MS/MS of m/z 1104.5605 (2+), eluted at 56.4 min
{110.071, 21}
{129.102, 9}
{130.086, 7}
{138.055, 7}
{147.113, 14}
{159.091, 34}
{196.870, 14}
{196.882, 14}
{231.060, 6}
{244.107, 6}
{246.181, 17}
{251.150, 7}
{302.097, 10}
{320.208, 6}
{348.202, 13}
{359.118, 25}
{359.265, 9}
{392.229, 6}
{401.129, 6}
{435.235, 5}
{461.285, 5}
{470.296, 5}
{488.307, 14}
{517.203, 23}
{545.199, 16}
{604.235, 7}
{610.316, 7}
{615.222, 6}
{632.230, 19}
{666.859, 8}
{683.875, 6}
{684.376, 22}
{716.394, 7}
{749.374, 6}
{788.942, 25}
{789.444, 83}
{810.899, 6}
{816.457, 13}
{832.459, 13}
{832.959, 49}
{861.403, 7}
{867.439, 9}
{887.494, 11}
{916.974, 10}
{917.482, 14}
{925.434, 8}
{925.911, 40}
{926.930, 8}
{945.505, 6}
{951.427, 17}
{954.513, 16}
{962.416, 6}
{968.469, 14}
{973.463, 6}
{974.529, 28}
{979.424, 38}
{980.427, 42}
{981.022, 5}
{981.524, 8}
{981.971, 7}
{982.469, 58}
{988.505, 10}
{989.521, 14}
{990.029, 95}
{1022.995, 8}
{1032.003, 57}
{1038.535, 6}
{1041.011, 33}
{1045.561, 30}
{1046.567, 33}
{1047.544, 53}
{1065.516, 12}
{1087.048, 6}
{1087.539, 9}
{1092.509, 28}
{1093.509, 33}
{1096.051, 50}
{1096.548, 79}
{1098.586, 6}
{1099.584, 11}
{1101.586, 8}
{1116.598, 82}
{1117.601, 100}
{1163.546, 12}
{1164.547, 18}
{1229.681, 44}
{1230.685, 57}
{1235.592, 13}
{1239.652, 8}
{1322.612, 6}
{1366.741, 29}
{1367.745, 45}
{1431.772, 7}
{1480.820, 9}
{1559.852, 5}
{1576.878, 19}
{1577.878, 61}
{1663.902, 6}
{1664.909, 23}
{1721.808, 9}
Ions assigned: immonium H at 110.071 | y1-H2O at 129.102 | y1-NH3 at 130.086 | y1 at 147.113 | immonium W at 159.091 | b2 at 231.060 | y2 at 246.181 | b3 at 302.097 | internal-PLH at 348.202 | b4 at 359.118 | y3 at 359.265 | internal-SPLH at 435.235 | internal-PLHI at 461.285 | y4-H2O at 470.296 | y4 at 488.307 | a5 at 517.203 | b5 at 545.199 | a6 at 604.235 | b6 at 632.230 | y13(2+) at 683.875 | y15(2+) at 788.942 | y7 at 816.457 | y16(2+) at 832.459 | y8 at 887.494 | b18(2+) at 925.434 | a9 at 951.427 | b19-NH3(2+) at 973.463 | y9 at 974.529 | b9 at 979.424 | b9 13C at 980.427 | y19-NH3(2+) at 981.022 | y19-NH3(2+) 13C at 981.524 | b19(2+) at 981.971 | y19(2+) at 989.521 | b20-NH3(2+) at 1022.995 | y20-NH3(2+) at 1038.535 | y10 at 1045.561 | y10 13C at 1046.567 | b10 at 1092.509 | b10 13C at 1093.509 | parent-NH3(2+) at 1096.051 | parent-NH3(2+) 13C at 1096.548 | y11-H2O at 1098.586 | y11 at 1116.598 | y11 13C at 1117.601 | b11 at 1163.546 | y12 at 1229.681 | y12 13C at 1230.685 | y13 at 1366.741 | y13 13C at 1367.745 | y15-NH3 at 1559.852 | y15 at 1576.878 | y16 at 1663.902
Top candidate: DDAGWSPLHIAASAGRDEIVK
Probability: 99%
Mods: none
Monoisotopic mass: 2207.0971 Da
Bond coverage: 16 of 20
Protein match: 26S proteasome non-ATPase regulatory subunit 10 (PSMD10, O75832)
Protein positions: 70-90
Residues the ladder does not order: P7-L8, G15-D17

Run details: Sample species: Homo sapiens. Recorded for this sample: strain: HEK293; material: cells; extract: total proteome; method: SILAC labelling; fraction: 02. Digestion: trypsin. Method used for fragmentation: HCD.